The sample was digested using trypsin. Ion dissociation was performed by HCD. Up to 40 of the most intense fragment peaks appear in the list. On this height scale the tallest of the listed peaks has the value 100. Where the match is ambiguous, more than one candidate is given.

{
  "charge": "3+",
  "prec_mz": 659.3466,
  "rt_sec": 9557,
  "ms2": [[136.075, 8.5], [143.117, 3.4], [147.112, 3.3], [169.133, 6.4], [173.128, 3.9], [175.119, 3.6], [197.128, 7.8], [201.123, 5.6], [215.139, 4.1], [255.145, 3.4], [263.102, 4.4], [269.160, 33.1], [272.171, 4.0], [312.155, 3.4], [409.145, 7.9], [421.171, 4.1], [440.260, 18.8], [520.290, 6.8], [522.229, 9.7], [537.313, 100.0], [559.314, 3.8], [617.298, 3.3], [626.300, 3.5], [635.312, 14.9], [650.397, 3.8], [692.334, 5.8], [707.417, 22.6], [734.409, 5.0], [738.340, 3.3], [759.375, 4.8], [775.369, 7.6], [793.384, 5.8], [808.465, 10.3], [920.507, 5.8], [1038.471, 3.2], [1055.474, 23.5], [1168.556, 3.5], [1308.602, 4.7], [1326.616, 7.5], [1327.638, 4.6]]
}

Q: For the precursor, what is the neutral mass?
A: It is 1975.018 Da, since (m/z − 1.00728) × 3 gives that value.

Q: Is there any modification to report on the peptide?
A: Yes, the peptide is modified: acetylation on the N-terminus.

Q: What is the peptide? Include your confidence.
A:
* (ac)-DNHLLGTFDLTGIPPAPR	99%

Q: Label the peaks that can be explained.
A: y1 (175.119), int. LT-H2O (197.128), int. LT (215.139), y2-NH3 (255.145), int. FD (263.102), y5++ (269.160), y2 (272.171), b3 (409.145), int. GTFD (421.171), y4 (440.260), y5-NH3 (520.290), b4 (522.229), y5 (537.313), b5-H2O (617.298), b11-H2O++ (626.300), b5 (635.312), y6 (650.397), b6 (692.334), y7 (707.417), b7-H2O (775.369), b7 (793.384), y8 (808.465), b9 (1055.474), b10 (1168.556), b12 (1326.616)

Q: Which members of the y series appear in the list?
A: y1, y2, y4, y5, y6, y7 and y8.

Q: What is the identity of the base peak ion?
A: The ion at m/z 537.313 is y5, corresponding to the last 5 residues (PPAPR), charge 1+.